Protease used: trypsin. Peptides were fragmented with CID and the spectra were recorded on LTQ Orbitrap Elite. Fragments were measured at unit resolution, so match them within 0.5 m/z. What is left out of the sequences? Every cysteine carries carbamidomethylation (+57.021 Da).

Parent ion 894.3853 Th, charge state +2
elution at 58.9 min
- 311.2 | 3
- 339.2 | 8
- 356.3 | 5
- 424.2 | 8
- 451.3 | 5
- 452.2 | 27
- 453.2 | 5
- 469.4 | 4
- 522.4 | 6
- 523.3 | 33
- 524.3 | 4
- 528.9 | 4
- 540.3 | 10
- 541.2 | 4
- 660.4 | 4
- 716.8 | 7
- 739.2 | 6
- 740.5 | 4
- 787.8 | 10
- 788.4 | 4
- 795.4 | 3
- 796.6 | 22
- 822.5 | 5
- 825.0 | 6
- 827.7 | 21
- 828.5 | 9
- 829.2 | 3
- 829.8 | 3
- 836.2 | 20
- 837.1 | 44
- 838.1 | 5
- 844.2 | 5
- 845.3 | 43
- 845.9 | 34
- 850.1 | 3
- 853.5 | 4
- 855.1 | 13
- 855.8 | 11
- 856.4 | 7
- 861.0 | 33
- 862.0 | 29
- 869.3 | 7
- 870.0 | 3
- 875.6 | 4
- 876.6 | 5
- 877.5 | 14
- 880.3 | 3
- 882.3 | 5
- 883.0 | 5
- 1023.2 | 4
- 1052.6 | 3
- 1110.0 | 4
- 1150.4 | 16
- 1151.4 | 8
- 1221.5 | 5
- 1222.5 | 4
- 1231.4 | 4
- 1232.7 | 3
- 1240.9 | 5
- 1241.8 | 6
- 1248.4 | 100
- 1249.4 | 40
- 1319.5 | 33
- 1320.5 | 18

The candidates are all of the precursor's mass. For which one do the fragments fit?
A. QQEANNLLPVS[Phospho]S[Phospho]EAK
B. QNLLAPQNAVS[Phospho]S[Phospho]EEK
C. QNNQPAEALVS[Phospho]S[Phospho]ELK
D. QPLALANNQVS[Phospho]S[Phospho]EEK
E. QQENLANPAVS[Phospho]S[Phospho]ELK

B, sequence QNLLAPQNAVS[Phospho]S[Phospho]EEK. Ion matches (b and y): 1 for A, 11 for B, 3 for C, 6 for D and 2 for E.

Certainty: very high
Annotated peaks: 739.2 (y5); 1023.2 (y8); 1248.4 (y10); 1319.5 (y11); 660.4 (y11^2); 716.8 (y12^2); 356.3 (b3); 469.4 (b4); 540.3 (b5); 1150.4 (y10-H3PO4); 1231.4 (y10-NH3); 1221.5 (y11-H3PO4); 339.2 (b3-NH3); 451.3 (b4-H2O); 452.2 (b4-NH3); 522.4 (b5-H2O); 523.3 (b5-NH3); 845.3 (prec-H3PO4^2); 453.2 (b4-NH3+i); 524.3 (b5-NH3+i); 541.2 (b5+i); 1222.5 (y11-H3PO4+i); 1249.4 (y10+i); 1320.5 (y11+i)